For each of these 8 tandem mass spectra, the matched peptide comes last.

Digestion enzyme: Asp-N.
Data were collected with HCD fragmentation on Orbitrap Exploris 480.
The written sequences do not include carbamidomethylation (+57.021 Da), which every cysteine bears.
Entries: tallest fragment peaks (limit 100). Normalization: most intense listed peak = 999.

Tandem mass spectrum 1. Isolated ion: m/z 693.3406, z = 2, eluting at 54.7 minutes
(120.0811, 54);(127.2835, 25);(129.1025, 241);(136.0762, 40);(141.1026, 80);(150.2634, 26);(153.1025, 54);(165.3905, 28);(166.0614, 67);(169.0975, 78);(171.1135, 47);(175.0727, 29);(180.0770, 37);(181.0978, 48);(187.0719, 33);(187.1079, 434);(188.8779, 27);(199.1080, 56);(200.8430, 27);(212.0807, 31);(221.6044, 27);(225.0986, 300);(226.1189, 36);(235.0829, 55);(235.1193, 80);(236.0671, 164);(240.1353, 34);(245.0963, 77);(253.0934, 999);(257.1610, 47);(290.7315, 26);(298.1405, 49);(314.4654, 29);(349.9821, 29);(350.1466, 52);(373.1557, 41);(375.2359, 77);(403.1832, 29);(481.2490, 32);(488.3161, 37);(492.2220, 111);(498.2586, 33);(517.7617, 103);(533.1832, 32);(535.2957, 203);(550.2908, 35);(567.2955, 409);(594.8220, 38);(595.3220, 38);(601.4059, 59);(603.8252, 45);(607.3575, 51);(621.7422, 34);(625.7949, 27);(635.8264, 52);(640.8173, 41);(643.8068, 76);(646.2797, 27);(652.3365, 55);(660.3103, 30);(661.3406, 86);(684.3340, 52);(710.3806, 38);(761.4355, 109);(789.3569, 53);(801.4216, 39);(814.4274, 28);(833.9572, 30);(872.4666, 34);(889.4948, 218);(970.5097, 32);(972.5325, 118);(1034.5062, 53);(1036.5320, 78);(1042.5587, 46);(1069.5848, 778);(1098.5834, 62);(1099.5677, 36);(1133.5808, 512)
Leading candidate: DHPM(ox)QCILTRV (prob. 99%)
Elemental formula: C57H96N18O18S2
Cleavages seen: 8 of 10
Precursor neutral mass: 1384.667 Da
Assigned peaks: 375.2359 -> y(3) +TRV | 488.3161 -> y(4) +L | 601.4059 -> y(5) +I | 761.4355 -> y(6) +C | 889.4948 -> y(7) +Q | 1036.5320 -> y(8) +M(ox) | 1133.5808 -> y(9) +P | 567.2955 -> y(9)++ | 635.8264 -> y(10)++ +H | 253.0934 -> b(2) +DH | 350.1466 -> b(3) +P | 257.1610 -> y(2)-NH3 | 872.4666 -> y(7)-NH3 | 972.5325 -> y(8)-CH4SO | 1069.5848 -> y(9)-CH4SO | 535.2957 -> y(9)-CH4SO++ | 603.8252 -> y(10)-CH4SO++ | 235.0829 -> b(2)-H2O | 625.7949 -> b(10)-H2O++ | 225.0986 -> a(2) | 661.3406 -> parent-CH4SO++ | 684.3340 -> parent-H2O++ | 235.1193 -> HP internal | 245.0963 -> PM(ox) internal | 373.1557 -> PM(ox)Q internal | 533.1832 -> PM(ox)QC internal

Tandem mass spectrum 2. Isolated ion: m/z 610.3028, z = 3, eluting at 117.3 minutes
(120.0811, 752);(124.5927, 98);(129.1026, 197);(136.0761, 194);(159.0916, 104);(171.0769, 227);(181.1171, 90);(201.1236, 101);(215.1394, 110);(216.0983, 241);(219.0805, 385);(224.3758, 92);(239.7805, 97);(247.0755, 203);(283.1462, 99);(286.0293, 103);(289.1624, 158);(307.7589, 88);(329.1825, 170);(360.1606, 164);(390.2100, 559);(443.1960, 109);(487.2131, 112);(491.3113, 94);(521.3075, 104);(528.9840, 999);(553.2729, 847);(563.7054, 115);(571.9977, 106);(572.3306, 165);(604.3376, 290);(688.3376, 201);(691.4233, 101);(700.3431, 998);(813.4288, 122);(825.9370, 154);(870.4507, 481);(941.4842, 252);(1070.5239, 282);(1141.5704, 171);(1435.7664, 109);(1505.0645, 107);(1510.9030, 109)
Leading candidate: DMITNIAEAGLFYTGRG (prob. 99%)
Elemental formula: C80H125N21O26S
Cleavages seen: 11 of 16
Precursor neutral mass: 1827.887 Da
Assigned peaks: 289.1624 -> y(3) +GRG | 390.2100 -> y(4) +T | 553.2729 -> y(5) +Y | 700.3431 -> y(6) +F | 813.4288 -> y(7) +L | 870.4507 -> y(8) +G | 941.4842 -> y(9) +A | 1070.5239 -> y(10) +E | 1141.5704 -> y(11) +A | 247.0755 -> b(2) +DM | 360.1606 -> b(3) +I | 688.3376 -> b(6) +TNI | 443.1960 -> b(4)-H2O | 219.0805 -> a(2) | 215.1394 -> IT internal | 216.0983 -> TN internal | 329.1825 -> ITN internal | 120.0811 -> imm(F) | 136.0761 -> imm(Y)

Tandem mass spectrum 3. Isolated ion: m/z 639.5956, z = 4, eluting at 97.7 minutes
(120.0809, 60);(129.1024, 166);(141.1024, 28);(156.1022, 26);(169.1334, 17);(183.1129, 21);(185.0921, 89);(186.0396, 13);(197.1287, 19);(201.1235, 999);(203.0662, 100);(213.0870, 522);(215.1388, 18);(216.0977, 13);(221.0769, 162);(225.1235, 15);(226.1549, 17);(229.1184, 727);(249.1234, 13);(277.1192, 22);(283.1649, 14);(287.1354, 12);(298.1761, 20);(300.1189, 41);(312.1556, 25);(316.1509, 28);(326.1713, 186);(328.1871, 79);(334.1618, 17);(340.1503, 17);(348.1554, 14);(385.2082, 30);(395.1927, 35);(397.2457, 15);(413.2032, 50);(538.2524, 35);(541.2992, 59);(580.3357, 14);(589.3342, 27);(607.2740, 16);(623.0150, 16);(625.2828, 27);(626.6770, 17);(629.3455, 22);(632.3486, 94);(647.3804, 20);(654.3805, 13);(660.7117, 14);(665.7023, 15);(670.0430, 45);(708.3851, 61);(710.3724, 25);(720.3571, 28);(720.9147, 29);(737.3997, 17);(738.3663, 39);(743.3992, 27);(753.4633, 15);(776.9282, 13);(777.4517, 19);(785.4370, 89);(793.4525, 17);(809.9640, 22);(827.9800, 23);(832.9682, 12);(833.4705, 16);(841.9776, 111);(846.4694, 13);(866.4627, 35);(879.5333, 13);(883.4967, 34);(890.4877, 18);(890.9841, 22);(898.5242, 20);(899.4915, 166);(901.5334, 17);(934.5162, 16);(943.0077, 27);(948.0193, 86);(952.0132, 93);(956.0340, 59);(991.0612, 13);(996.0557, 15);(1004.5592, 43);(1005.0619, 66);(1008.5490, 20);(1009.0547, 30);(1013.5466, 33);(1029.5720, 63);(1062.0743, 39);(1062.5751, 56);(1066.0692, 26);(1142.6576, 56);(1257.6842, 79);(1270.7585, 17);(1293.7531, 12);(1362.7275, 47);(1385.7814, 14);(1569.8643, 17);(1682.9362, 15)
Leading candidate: DIVPDLPDSLKPKLKSQAFELDS (prob. 90%)
Elemental formula: C115H187N27O38
Cleavages seen: 8 of 22
Precursor neutral mass: 2554.353 Da
Assigned peaks: 221.0769 -> y(2) +DS | 334.1618 -> y(3) +L | 1362.7275 -> y(12) | 952.0132 -> y(17)++ | 1008.5490 -> y(18)++ +L | 1066.0692 -> y(19)++ +D | 743.3992 -> y(20)+++ +P | 229.1184 -> b(2) +DI | 328.1871 -> b(3) +V | 203.0662 -> y(2)-H2O | 316.1509 -> y(3)-H2O | 737.3997 -> y(13)-NH3++ | 793.4525 -> y(14)-H2O++ | 943.0077 -> y(17)-H2O++ | 201.1235 -> a(2) | 169.1334 -> VP-CO internal | 185.0921 -> PD-CO internal | 197.1287 -> VP internal | 213.0870 -> PD internal | 216.0977 -> SQ internal | 226.1549 -> KP internal | 249.1234 -> FE-CO internal | 277.1192 -> FE internal | 287.1354 -> SQA internal | 300.1189 -> PDS internal | 312.1556 -> VPD internal | 326.1713 -> PDL internal | 348.1554 -> AFE internal | 413.2032 -> LPDS internal | 538.2524 -> PDLPD internal | 541.2992 -> PDSLK internal | 625.2828 -> PDLPDS internal | 120.0809 -> imm(F) | 1009.0547 -> y(18)++ isotope

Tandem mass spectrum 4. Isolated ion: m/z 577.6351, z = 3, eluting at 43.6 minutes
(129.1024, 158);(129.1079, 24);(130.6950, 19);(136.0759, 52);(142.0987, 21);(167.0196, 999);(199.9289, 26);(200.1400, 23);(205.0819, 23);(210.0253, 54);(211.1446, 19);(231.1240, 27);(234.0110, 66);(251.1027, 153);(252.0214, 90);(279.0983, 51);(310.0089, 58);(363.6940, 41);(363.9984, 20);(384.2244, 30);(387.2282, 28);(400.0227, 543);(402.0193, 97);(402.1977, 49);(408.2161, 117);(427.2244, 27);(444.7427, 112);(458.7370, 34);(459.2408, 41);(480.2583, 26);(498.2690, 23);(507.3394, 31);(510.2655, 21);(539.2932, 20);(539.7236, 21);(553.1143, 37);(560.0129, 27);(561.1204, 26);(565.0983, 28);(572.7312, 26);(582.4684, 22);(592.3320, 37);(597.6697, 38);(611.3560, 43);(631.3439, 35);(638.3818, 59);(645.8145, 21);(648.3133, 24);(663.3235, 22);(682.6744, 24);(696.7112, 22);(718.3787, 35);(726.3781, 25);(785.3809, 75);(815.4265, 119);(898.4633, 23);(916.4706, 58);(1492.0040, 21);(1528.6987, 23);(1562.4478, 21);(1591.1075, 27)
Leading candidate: DYMKKHIPSAKNLDA (prob. 90%)
Elemental formula: C76H123N21O23S
Cleavages seen: 7 of 14
Precursor neutral mass: 1729.883 Da
Assigned peaks: 205.0819 -> y(2) +DA | 631.3439 -> y(6) | 718.3787 -> y(7) +S | 815.4265 -> y(8) +P | 408.2161 -> y(8)++ | 539.2932 -> y(14)+++ | 279.0983 -> b(2) +DY | 402.1977 -> b(6)++ | 916.4706 -> b(7) +I | 458.7370 -> b(7)++ | 648.3133 -> b(5)-H2O | 785.3809 -> b(6)-H2O | 898.4633 -> b(7)-H2O | 251.1027 -> a(2) | 384.2244 -> PSAK internal | 498.2690 -> PSAKN internal | 507.3394 -> KKHI internal | 611.3560 -> PSAKNL internal | 136.0759 -> imm(Y)

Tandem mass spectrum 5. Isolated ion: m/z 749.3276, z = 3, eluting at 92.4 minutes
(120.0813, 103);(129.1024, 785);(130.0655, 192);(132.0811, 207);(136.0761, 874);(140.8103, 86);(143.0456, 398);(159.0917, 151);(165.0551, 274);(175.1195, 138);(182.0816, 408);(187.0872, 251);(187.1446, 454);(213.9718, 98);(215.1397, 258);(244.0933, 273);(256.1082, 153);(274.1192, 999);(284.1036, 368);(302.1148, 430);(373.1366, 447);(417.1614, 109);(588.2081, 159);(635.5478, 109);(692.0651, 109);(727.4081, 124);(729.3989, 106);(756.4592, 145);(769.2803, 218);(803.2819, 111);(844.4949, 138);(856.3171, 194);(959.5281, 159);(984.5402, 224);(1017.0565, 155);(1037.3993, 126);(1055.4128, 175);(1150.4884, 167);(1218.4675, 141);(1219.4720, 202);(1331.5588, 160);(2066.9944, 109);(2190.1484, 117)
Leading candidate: DWNEELKLYAQSHGYDDY (prob. 90%)
Elemental formula: C101H136N24O35
Cleavages seen: 7 of 17
Precursor neutral mass: 2244.961 Da
Assigned peaks: 182.0816 -> y(1) +Y | 769.2803 -> y(6) | 856.3171 -> y(7) +S | 1055.4128 -> y(9) +AQ | 1218.4675 -> y(10) +Y | 1331.5588 -> y(11) +L | 302.1148 -> b(2) +DW | 1037.3993 -> y(9)-H2O | 284.1036 -> b(2)-H2O | 274.1192 -> a(2) | 244.0933 -> NE internal | 373.1366 -> NEE internal | 136.0761 -> imm(Y) | 159.0917 -> imm(W) | 1219.4720 -> y(10) isotope

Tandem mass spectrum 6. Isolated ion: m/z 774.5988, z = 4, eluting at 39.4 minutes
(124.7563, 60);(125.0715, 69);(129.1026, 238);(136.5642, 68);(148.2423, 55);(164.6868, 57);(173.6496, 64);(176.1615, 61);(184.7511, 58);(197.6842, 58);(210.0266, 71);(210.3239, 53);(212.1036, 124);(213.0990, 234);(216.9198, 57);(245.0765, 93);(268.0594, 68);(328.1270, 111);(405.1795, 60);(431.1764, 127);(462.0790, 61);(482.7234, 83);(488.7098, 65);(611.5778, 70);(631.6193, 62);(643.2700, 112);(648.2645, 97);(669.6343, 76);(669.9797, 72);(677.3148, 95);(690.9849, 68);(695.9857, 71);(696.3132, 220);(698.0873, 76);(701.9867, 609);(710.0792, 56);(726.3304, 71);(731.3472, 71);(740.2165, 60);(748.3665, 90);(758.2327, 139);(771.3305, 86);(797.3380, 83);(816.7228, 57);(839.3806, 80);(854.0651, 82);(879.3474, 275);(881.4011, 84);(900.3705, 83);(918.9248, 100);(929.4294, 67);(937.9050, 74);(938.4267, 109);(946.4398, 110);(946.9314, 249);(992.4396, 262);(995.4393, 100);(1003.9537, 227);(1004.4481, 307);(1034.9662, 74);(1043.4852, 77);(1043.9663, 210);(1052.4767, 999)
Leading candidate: DEKM(ox)QSSGIPNGGHIRQESQEQSEVDHG (prob. 90%)
Elemental formula: C123H195N41O51S
Cleavages seen: 11 of 27
Precursor neutral mass: 3094.366 Da
Assigned peaks: 213.0990 -> y(2) +HG | 328.1270 -> y(3) +D | 643.2700 -> y(6) +SEV | 771.3305 -> y(7) +Q | 900.3705 -> y(8) +E | 946.9314 -> y(17)++ | 631.6193 -> y(17)+++ | 1003.9537 -> y(18)++ +N | 669.6343 -> y(18)+++ | 1052.4767 -> y(19)++ +P | 701.9867 -> y(19)+++ | 816.7228 -> y(23)+++ | 245.0765 -> b(2) +DE | 648.2645 -> b(5) +KM(ox)Q | 879.3474 -> b(8) +SSG | 992.4396 -> b(9) +I | 881.4011 -> y(15)-NH3++ | 938.4267 -> y(17)-NH3++ | 995.4393 -> y(18)-NH3++ | 1043.4852 -> y(19)-H2O++ | 1043.9663 -> y(19)-NH3++ | 431.1764 -> b(8)-H2O++ | 212.1036 -> PN internal | 405.1795 -> EKM(ox) internal | 1004.4481 -> y(18)++ isotope

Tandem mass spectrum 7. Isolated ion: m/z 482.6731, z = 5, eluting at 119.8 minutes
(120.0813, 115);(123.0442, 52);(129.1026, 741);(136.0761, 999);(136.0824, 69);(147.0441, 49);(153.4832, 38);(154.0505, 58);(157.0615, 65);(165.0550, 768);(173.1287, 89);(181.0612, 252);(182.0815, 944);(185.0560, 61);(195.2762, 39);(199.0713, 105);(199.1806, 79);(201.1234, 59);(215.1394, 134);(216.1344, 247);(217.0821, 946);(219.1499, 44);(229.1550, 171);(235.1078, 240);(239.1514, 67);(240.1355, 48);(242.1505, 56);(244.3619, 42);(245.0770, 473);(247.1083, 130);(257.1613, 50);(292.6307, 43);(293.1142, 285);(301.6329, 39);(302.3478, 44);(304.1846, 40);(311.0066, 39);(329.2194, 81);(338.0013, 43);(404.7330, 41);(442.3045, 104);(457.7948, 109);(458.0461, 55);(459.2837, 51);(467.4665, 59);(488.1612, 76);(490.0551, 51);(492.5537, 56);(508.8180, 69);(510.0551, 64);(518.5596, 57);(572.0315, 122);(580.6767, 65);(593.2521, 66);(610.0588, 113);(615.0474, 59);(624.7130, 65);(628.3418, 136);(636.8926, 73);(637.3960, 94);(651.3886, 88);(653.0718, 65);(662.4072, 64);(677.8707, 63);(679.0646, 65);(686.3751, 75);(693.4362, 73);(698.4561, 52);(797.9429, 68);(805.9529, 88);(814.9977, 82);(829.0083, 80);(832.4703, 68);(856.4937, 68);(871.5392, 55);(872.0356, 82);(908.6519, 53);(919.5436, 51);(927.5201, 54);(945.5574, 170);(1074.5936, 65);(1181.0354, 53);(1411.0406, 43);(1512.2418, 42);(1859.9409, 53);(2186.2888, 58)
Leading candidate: DELSKIIQKVFASRKELLEY (prob. 90%)
Elemental formula: C110H181N27O33
Cleavages seen: 8 of 19
Precursor neutral mass: 2408.329 Da
Assigned peaks: 182.0815 -> y(1) +Y | 628.3418 -> y(10)++ | 677.8707 -> y(11)++ +V | 805.9529 -> y(13)++ +QK | 245.0770 -> b(2) +DE | 686.3751 -> b(6) | 927.5201 -> b(8) +IQ | 651.3886 -> b(11)++ +KVF | 293.1142 -> y(2)-H2O | 217.0821 -> a(2) | 329.2194 -> LSK internal | 442.3045 -> LSKI internal | 120.0813 -> imm(F) | 136.0761 -> imm(Y)

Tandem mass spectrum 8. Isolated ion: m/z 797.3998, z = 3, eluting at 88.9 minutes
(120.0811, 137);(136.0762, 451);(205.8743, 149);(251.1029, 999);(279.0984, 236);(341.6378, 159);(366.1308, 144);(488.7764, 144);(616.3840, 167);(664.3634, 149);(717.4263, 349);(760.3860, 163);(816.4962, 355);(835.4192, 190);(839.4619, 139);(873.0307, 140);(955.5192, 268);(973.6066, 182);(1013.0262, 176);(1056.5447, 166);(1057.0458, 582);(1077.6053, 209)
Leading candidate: DYSDYANRTNINFVTQRVLT (prob. 90%)
Elemental formula: C104H160N30O35
Cleavages seen: 7 of 19
Precursor neutral mass: 2389.178 Da
Assigned peaks: 616.3840 -> y(5) | 717.4263 -> y(6) +T | 816.4962 -> y(7) +V | 1077.6053 -> y(9) +NF | 955.5192 -> y(16)++ | 1013.0262 -> y(17)++ +D | 1056.5447 -> y(18)++ +S | 279.0984 -> b(2) +DY | 366.1308 -> b(3) +S | 251.1029 -> a(2) | 120.0811 -> imm(F) | 136.0762 -> imm(Y)